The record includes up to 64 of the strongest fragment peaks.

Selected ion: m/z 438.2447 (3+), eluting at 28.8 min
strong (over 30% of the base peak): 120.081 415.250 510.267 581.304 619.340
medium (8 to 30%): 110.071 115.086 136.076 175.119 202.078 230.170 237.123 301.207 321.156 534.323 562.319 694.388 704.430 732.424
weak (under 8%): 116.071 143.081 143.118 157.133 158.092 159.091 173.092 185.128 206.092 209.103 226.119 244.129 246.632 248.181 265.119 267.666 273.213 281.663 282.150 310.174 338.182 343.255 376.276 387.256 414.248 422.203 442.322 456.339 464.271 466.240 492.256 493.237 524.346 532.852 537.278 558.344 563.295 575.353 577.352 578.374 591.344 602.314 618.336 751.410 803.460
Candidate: (tmt)-ANFGLAATYR
Confidence: near certain, 99%
Lower-ranked matches: none
Formula: C57[13C]4H94N15[15N]O16 | Calculated mass: 1311.7138 Da | Bond coverage: 8 of 9 | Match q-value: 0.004 | Measured neutral mass: 1311.712 Da | Peptide ends: one end was not made by the enzyme
Fragment annotation:
619.340	b4
415.250	b2
120.081	imm F
581.304	y5
510.267	y4
175.119	y1
562.319	b3
732.424	b5
230.170	intact tag
321.156	y2-NH3
704.430	a5
534.323	a3
136.076	imm Y
694.388	y6
115.086	internal AA-CO
237.123	internal TY-CO
301.207	b1
338.182	y2
492.256	y4-H2O
158.092	y1-NH3
387.256	a2
591.344	a4
422.203	y3-NH3
751.410	y7
143.081	internal AA
602.314	b4-NH3
244.129	internal AAT
273.213	a1
185.128	internal LA
265.119	internal TY
282.150	y5-H2O++
563.295	y5-H2O
157.133	internal LA-CO
493.237	y4-NH3
226.119	internal AAT-H2O
803.460	b6
246.632	y4-H2O++
173.092	internal AT

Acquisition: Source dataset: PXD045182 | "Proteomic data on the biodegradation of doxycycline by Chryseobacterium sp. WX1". Organism(s): Chryseobacterium sp. P567. Proteolysis was carried out with trypsin. Note that the data were acquired on Orbitrap Exploris 480 with HCD fragmentation.